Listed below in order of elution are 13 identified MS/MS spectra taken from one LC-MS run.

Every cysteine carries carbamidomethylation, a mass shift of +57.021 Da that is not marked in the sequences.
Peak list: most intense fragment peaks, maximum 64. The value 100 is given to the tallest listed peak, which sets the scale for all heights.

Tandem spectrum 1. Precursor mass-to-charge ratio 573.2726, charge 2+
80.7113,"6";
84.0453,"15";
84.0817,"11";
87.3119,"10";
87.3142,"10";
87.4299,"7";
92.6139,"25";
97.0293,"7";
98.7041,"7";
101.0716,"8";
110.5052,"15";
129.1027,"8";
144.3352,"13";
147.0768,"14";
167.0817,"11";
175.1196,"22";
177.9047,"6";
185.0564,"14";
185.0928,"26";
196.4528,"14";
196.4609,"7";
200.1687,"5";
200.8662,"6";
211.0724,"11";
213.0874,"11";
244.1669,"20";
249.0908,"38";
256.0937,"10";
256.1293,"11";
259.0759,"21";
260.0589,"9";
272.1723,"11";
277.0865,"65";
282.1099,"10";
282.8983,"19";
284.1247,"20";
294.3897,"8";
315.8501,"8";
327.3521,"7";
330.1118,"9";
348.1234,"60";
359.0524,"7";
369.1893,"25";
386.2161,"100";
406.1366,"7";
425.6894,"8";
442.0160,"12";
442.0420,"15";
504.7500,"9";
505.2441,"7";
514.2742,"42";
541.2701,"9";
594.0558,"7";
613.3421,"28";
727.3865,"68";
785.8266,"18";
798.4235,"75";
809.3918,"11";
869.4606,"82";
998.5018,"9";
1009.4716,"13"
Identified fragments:
mz,ion
175.1196,y1
386.2161,y3
514.2742,y4
613.3421,y5
727.3865,y6
798.4235,y7
869.4606,y8
998.5018,y9
277.0865,b2
348.1234,b3
369.1893,y3-17
213.0874,b2-64
259.0759,b2-18
284.1247,b3-64
330.1118,b3-18
249.0908,a2
541.2701,precursor-64^2+
84.0453,immonium E-18
101.0716,immonium Q
Leading candidate: M[+15.9949]EAANVQPNR
Est. probability: 0.99
Elemental formula: C45H76N16O17S | Mass error: +1.0 ppm | Matched intensity: 61% | Bond coverage: 8 of 9 | Observed mass: 1144.531 Da

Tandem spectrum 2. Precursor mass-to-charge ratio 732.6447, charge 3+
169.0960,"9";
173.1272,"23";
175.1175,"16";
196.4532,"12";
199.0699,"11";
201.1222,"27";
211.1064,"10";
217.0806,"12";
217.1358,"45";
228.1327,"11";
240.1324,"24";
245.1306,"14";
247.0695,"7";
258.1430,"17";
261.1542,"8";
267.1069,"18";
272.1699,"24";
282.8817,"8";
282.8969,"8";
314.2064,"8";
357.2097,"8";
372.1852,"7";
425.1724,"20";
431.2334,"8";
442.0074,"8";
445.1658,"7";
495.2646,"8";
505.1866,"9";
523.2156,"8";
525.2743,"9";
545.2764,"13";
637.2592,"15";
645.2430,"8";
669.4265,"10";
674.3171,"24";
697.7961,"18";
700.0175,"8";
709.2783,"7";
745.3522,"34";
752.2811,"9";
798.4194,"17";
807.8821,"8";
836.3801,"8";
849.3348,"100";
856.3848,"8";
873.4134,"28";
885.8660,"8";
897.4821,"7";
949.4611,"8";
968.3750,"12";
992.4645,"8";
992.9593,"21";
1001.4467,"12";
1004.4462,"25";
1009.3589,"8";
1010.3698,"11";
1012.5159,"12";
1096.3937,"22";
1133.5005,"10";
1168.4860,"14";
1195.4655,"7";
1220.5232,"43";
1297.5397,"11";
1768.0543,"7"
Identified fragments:
mz,ion
523.2156,y4
637.2592,y5
752.2811,y6
849.3348,y7
425.1724,y7^2+
1009.3589,y8
505.1866,y8^2+
1096.3937,y9
1195.4655,y10
258.1430,b3
357.2097,b4
1001.4467,b10
240.1324,b3-18
445.1658,int(NSQD)
Leading candidate: GTVVNSQDAEVSCPDNCESK
Est. probability: 0.90
Elemental formula: C85H138N26O38S2 | Mass error: +0.7 ppm | Matched intensity: 28% | Bond coverage: 9 of 19 | Observed mass: 2194.912 Da

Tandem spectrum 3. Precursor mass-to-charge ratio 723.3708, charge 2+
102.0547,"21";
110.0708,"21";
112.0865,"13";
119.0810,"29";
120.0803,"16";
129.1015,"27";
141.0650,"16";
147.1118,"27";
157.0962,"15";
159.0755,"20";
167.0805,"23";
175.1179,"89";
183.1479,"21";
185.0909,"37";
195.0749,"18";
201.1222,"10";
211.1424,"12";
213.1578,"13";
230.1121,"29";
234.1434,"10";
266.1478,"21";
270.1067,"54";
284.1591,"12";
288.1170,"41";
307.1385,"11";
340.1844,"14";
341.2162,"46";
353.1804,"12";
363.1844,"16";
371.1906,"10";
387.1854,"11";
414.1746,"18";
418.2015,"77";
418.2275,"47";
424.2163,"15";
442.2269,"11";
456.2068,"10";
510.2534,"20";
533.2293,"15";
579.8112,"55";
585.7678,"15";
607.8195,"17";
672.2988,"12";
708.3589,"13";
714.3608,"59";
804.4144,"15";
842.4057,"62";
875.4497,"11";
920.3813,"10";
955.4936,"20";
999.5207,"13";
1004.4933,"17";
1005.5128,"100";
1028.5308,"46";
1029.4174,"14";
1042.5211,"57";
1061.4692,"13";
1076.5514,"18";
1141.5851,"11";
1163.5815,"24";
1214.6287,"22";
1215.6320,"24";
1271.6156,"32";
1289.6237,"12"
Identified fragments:
mz,ion
175.1179,y1
418.2015,y3
533.2293,y4
579.8112,y10^2+
159.0755,b2
288.1170,b3
387.1854,b4
1028.5308,b10
1271.6156,b12
672.2988,y5-17
842.4057,y7-17
955.4936,y8-17
1042.5211,y9-17
1141.5851,y10-17
141.0650,b2-18
270.1067,b3-18
456.2068,b5-18
714.3608,precursor-18^2+
201.1222,int(SI)
102.0547,immonium E
112.0865,immonium R-17
Leading candidate: ASEVSIGIRDNER
Est. probability: 0.99
Elemental formula: C58H100N20O23 | Mass error: +0.0 ppm | Matched intensity: 45% | Bond coverage: 6 of 12 | Observed mass: 1444.727 Da

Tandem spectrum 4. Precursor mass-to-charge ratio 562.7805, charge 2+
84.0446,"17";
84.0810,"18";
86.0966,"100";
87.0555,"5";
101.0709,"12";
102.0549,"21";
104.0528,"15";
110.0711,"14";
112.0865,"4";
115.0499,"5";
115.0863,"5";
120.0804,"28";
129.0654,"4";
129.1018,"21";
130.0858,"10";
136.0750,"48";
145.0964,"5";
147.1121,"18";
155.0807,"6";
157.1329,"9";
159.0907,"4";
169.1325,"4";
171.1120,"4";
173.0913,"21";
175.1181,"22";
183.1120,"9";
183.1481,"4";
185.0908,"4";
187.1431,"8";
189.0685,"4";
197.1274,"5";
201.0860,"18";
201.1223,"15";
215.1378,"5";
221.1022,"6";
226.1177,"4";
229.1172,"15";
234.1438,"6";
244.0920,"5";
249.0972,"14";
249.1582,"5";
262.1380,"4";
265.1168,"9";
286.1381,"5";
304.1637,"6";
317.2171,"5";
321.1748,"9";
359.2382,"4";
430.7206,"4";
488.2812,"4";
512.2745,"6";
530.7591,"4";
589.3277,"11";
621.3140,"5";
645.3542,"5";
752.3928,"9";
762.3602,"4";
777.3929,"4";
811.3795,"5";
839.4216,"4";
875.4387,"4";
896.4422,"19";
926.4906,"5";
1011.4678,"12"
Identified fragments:
mz,ion
175.1181,y1
359.2382,y3
488.2812,y4
589.3277,y5
752.3928,y6
839.4216,y7
896.4422,y8
1011.4678,y9
229.1172,b2
286.1381,b3
201.1223,a2
84.0446,immonium E-18
86.0966,immonium L/I
102.0549,immonium E
112.0865,immonium R-17
136.0750,immonium Y
Leading candidate: LDGSYTEAIR
Est. probability: 0.99
Elemental formula: C48H77N13O18 | Mass error: -4.0 ppm | Matched intensity: 45% | Bond coverage: 8 of 9 | Observed mass: 1123.546 Da

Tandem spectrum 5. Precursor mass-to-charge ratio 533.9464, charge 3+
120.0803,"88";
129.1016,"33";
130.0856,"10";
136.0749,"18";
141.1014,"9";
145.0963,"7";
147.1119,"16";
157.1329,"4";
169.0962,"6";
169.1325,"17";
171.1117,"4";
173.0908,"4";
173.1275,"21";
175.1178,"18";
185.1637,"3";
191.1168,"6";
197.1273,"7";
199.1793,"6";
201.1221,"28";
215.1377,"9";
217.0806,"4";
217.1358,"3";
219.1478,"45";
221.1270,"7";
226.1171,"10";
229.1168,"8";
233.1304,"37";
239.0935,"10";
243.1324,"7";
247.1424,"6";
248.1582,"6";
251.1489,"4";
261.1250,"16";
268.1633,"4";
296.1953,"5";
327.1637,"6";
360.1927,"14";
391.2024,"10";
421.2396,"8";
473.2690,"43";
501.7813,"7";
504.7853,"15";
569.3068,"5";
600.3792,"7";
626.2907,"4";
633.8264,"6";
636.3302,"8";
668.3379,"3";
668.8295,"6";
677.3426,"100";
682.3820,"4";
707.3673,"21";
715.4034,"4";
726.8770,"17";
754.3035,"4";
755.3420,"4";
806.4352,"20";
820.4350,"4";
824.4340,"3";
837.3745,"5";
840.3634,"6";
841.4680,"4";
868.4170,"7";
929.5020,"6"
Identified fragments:
mz,ion
175.1178,y1
600.3792,y5
715.4034,y6
504.7853,y8^2+
569.3068,y9^2+
633.8264,y10^2+
677.3426,y11^2+
726.8770,y12^2+
247.1424,b2
668.3379,y11-18^2+
668.8295,y11-17^2+
219.1478,a2
120.0803,immonium F
Leading candidate: FVSEEHRDLALQR
Est. probability: 0.99
Elemental formula: C69H110N22O22 | Mass error: +0.5 ppm | Matched intensity: 38% | Bond coverage: 8 of 12 | Observed mass: 1598.817 Da

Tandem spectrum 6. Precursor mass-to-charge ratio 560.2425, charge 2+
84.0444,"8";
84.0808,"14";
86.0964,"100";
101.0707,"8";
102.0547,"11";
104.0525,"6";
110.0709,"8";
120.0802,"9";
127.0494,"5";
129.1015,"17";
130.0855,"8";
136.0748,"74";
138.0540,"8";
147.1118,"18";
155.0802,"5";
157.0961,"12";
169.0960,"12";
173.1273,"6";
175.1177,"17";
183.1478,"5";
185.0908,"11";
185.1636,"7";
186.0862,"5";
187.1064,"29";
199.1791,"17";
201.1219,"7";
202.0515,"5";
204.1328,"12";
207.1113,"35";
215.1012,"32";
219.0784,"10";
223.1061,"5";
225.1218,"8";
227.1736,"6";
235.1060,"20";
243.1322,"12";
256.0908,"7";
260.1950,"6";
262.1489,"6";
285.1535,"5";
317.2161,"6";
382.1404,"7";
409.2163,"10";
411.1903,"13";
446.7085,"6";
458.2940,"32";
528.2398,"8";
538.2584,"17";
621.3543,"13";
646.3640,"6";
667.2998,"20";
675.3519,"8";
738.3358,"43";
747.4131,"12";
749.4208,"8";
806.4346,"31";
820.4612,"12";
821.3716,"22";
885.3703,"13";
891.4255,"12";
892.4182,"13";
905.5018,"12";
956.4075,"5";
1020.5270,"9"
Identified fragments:
mz,ion
175.1177,y1
262.1489,y2
409.2163,y3
538.2584,y4
667.2998,y5
738.3358,y6
885.3703,y7
956.4075,y8
235.1060,b2
382.1404,b3
821.3716,y7-64
207.1113,a2
528.2398,precursor-64^2+
84.0444,immonium E-18
102.0547,immonium E
104.0525,immonium M
120.0802,immonium F
136.0748,immonium Y
Leading candidate: YAM[+15.9949]AEEFSR
Est. probability: 0.99
Elemental formula: C48H70N12O17S | Mass error: +0.2 ppm | Matched intensity: 36% | Bond coverage: 8 of 8 | Observed mass: 1118.470 Da

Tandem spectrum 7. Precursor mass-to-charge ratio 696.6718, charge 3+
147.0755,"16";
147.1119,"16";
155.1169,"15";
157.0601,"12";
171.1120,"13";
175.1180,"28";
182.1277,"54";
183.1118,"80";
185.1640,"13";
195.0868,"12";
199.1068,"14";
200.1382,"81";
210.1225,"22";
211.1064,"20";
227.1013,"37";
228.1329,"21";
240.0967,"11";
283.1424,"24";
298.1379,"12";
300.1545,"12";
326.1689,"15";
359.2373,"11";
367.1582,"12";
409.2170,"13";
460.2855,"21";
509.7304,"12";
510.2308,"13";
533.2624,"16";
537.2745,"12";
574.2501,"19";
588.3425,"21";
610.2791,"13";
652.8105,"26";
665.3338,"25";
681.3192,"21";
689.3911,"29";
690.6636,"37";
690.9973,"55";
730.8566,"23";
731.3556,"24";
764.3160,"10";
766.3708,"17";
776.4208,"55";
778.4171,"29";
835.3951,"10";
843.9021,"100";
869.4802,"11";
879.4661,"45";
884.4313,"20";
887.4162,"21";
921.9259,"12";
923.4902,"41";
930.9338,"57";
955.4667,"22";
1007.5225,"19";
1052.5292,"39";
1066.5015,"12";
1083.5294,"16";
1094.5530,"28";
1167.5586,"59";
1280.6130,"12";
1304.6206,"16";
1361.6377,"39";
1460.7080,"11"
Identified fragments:
mz,ion
175.1180,y1
359.2373,y3
460.2855,y4
588.3425,y5
689.3911,y6
776.4208,y7
923.4902,y8
1052.5292,y9
1167.5586,y10
1304.6206,y11
652.8105,y11^2+
1361.6377,y12
681.3192,y12^2+
1460.7080,y13
730.8566,y13^2+
843.9021,y15^2+
887.4162,y16^2+
930.9338,y17^2+
228.1329,b2
921.9259,b17^2+
835.3951,y15-17^2+
210.1225,b2-18
211.1064,b2-17
298.1379,b3-17
610.2791,b6-18
766.3708,b8-18
509.7304,b10-18^2+
574.2501,b11-18^2+
200.1382,a2
690.6636,precursor-18^3+
690.9973,precursor-17^3+
195.0868,int(GH)
199.1068,int(PE-28)
227.1013,int(PE)
326.1689,int(PEV)
510.2308,b10-18^2+ 13C
731.3556,y13^2+ 13C
Leading candidate: QVSSPEVGHDEFSTQTLAR
Est. probability: 0.99
Elemental formula: C88H138N26O33 | Mass error: +0.8 ppm | Matched intensity: 65% | Bond coverage: 16 of 18 | Observed mass: 2086.994 Da

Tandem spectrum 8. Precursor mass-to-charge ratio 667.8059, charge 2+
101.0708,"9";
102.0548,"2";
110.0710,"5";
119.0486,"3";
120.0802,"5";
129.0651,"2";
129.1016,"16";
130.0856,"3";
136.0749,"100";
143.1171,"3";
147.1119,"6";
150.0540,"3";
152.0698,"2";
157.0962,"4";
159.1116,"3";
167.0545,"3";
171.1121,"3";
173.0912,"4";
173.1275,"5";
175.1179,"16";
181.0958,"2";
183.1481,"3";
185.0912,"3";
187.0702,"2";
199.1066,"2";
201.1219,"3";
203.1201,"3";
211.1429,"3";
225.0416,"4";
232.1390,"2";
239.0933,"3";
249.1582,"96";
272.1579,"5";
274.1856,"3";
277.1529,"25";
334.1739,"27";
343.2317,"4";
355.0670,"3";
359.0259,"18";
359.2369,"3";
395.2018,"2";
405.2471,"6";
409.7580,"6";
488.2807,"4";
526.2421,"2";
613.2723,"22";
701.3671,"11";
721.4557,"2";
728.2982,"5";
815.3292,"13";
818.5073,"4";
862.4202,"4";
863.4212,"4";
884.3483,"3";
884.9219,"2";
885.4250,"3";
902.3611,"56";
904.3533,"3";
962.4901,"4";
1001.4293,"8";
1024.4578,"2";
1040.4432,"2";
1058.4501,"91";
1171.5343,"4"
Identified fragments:
mz,ion
175.1179,y1
395.2018,y3
526.2421,y4
613.2723,y5
728.2982,y6
815.3292,y7
902.3611,y8
1001.4293,y9
1058.4501,y10
1171.5343,y11
277.1529,b2
334.1739,b3
884.3483,y8-18
1040.4432,y10-18
249.1582,a2
129.1016,int(GV-28)
143.1171,int(IG-28)
157.0962,int(GV)
171.1121,int(IG)
136.0749,immonium Y
Leading candidate: YIGVSSDSMGYR
Est. probability: 0.99
Elemental formula: C57H87N15O20S | Mass error: -0.0 ppm | Matched intensity: 74% | Bond coverage: 10 of 11 | Observed mass: 1333.597 Da

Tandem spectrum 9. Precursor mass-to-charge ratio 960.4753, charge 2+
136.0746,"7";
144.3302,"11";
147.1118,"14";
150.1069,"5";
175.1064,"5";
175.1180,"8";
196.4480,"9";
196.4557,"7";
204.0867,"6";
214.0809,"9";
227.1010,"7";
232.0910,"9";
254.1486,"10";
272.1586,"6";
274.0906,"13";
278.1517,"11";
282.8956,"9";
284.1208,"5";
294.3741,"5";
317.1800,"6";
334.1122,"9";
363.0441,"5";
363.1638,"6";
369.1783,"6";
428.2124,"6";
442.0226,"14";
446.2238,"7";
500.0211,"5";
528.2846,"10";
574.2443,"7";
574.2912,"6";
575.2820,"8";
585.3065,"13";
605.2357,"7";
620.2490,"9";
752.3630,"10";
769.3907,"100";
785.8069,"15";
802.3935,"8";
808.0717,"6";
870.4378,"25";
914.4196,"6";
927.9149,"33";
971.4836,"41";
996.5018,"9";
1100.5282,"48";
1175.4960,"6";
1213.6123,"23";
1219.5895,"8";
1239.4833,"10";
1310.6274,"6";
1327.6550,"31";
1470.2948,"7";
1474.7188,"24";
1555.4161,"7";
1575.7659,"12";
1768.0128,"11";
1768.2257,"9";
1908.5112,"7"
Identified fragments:
mz,ion
175.1180,y1
528.2846,y4
585.3065,y5
769.3907,y7
870.4378,y8
971.4836,y9
1100.5282,y10
1213.6123,y11
1327.6550,y12
1474.7188,y13
1575.7659,y14
232.0910,b3
446.2238,b5
752.3630,y7-17
1310.6274,y12-17
214.0809,b3-18
428.2124,b5-18
575.2820,b6-18
254.1486,int(GLT-18)
272.1586,int(GLT)
363.1638,int(TFN)
Leading candidate: SSGLTFNLETTPSGPQQR
Est. probability: 0.99
Elemental formula: C81H130N24O30 | Mass error: -1.3 ppm | Matched intensity: 56% | Bond coverage: 12 of 17 | Observed mass: 1918.936 Da

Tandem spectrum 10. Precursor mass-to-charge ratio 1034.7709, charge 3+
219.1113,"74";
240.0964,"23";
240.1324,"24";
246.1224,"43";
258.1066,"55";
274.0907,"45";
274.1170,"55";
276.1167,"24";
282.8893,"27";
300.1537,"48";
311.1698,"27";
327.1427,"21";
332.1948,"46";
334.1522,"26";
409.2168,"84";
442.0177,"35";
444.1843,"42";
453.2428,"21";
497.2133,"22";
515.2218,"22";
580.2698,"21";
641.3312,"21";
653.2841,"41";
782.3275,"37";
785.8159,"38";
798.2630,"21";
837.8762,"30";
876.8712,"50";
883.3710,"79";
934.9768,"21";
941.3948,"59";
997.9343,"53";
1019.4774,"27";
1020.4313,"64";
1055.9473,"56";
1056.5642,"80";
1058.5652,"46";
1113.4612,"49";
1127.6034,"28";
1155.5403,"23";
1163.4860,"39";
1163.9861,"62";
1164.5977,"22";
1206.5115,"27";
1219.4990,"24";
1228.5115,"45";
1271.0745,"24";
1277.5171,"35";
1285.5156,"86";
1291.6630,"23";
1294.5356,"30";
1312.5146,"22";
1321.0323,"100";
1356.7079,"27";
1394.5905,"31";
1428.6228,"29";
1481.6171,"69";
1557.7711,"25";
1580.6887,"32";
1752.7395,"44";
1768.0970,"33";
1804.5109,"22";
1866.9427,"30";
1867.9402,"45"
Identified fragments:
mz,ion
409.2168,y3
653.2841,y5
327.1427,y5^2+
782.3275,y6
883.3710,y7
1020.4313,y8
1206.5115,y9
1394.5905,y11
1481.6171,y12
1580.6887,y13
1752.7395,y15
876.8712,y15^2+
941.3948,y16^2+
997.9343,y17^2+
1163.4860,y20^2+
1285.5156,y22^2+
1321.0323,y23^2+
276.1167,b3
1219.4990,y21-17^2+
1312.5146,y23-17^2+
258.1066,b3-18
444.1843,b4-18
515.2218,b5-18
246.1224,int(SW-28)
274.1170,int(SW)
300.1537,int(LEG)
1163.9861,y20^2+ 13C
Leading candidate: STSWADETDDLEGDVSTSWHTEEDSFR
Est. probability: 0.90
Elemental formula: C130H184N34O55 | Mass error: +8.5 ppm | Matched intensity: 52% | Bond coverage: 16 of 26 | Observed mass: 3101.291 Da

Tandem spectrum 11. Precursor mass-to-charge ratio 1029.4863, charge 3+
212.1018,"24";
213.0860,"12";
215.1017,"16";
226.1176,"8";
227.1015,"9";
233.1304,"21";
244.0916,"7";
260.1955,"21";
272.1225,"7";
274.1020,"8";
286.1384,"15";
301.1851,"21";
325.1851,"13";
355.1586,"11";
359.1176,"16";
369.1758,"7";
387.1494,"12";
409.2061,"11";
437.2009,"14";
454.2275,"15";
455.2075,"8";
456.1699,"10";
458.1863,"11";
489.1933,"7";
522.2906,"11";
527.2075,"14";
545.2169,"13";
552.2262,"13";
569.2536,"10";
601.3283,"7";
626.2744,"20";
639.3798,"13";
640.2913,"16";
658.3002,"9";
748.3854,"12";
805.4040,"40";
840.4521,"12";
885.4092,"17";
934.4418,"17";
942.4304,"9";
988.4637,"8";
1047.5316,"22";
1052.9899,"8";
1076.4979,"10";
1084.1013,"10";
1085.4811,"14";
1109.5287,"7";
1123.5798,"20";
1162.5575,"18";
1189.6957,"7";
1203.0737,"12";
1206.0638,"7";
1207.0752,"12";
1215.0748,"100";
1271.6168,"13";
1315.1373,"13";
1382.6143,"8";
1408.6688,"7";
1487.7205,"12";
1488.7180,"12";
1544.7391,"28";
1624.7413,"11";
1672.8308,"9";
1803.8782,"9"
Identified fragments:
mz,ion
260.1955,y2
522.2906,y4
748.3854,y6
805.4040,y7
934.4418,y8
1047.5316,y9
1162.5575,y10
1487.7205,y13
1544.7391,y14
1672.8308,y15
1803.8782,y16
988.4637,y18^2+
1052.9899,y19^2+
1109.5287,y20^2+
1215.0748,y22^2+
1271.6168,y23^2+
1315.1373,y24^2+
272.1225,b3
387.1494,b4
458.1863,b5
545.2169,b6
658.3002,b7
1206.0638,y22-18^2+
527.2075,b6-18
640.2913,b7-18
212.1018,int(PN)
215.1017,int(DV)
227.1015,int(PE)
274.1020,int(DAS)
286.1384,int(VDA)
325.1851,int(LPN)
454.2275,int(PNIE)
489.1933,int(PEFD)
626.2744,int(PNIEGD)
1488.7180,y13 13C
Leading candidate: GDVDASLPNIEGDMKGPEVDIEGPEFDIK
Est. probability: 0.99
Elemental formula: C133H208N32O50S | Mass error: -2.2 ppm | Matched intensity: 63% | Bond coverage: 19 of 28 | Observed mass: 3085.437 Da

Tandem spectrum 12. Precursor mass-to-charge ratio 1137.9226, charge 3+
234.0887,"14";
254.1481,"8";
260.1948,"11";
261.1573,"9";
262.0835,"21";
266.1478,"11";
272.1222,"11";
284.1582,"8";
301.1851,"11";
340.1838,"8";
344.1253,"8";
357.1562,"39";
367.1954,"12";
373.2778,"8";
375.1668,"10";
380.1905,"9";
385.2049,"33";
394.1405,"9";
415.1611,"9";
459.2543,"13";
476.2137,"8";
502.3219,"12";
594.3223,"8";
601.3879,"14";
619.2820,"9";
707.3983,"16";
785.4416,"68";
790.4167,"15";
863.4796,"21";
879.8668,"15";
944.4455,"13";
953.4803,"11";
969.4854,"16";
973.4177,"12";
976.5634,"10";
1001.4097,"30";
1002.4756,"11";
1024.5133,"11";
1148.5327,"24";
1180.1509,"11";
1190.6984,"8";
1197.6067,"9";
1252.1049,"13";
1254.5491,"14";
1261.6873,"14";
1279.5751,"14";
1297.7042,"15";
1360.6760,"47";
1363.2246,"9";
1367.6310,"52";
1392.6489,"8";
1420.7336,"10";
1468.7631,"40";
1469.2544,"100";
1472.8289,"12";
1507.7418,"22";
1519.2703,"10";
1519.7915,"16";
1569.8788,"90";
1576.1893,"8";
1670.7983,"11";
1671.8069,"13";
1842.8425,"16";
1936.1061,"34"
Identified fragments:
mz,ion
260.1948,y2
373.2778,y3
502.3219,y4
601.3879,y5
863.4796,y7
976.5634,y8
1190.6984,y10
1472.8289,y13
1569.8788,y14
785.4416,y14^2+
1936.1061,y18
1180.1509,y23^2+
1261.6873,y24^2+
1468.7631,y28^2+
1519.2703,y29^2+
375.1668,b3
476.2137,b4
1842.8425,b18
357.1562,b3-18
254.1481,int(PGV)
344.1253,int(PDM)
380.1905,int(PPNA)
415.1611,int(PDMA)
594.3223,int(PPNATL)
1469.2544,y28^2+ 13C
Leading candidate: ITCTPDMAYGATGHPGVIPPNATLIFDVELLK
Est. probability: 0.90
Elemental formula: C154H243N37O46S2 | Mass error: +6.0 ppm | Matched intensity: 49% | Bond coverage: 14 of 31 | Observed mass: 3410.746 Da

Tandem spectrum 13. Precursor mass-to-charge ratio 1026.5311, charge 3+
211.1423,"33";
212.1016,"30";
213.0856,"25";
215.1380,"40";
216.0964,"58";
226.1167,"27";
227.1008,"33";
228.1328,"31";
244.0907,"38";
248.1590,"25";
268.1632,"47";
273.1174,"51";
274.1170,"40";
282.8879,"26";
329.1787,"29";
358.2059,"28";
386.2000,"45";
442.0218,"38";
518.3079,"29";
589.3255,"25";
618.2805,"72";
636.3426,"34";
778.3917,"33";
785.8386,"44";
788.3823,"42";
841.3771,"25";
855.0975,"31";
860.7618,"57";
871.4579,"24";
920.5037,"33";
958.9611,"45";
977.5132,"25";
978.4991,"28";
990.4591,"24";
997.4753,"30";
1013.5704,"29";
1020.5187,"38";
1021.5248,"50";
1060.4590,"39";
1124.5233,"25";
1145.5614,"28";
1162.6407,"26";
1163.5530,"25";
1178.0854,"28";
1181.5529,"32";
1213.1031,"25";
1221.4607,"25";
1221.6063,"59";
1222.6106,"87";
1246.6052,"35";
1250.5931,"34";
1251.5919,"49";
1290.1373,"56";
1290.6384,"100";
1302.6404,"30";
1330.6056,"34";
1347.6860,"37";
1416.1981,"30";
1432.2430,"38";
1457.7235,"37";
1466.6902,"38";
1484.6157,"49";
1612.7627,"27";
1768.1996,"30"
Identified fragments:
mz,ion
248.1590,y2
1162.6407,y10
1178.0854,y20^2+
1221.6063,y21^2+
1290.1373,y22^2+
216.0964,b2
273.1174,b3
386.2000,b4
636.3426,b6
1213.1031,y21-17^2+
997.4753,b10-17
1457.7235,b26-17^2+
358.2059,a4
1020.5187,precursor-18^3+
329.1787,int(LNT)
1290.6384,y22^2+ 13C
Leading candidate: SQGILHSFSGTETDRIWPYINSLLNTK
Est. probability: 0.90
Elemental formula: C138H213N37O43 | Mass error: +3.1 ppm | Matched intensity: 28% | Bond coverage: 8 of 26 | Observed mass: 3076.571 Da

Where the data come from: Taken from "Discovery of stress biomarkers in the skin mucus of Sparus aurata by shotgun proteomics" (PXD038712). The sample analysed here came from Sparus aurata. Experimental condition: material: skin mucus; treatment: hypoxia. Proteins were proteolysed with trypsin. The mass spectrometer used for acquisition was Q Exactive.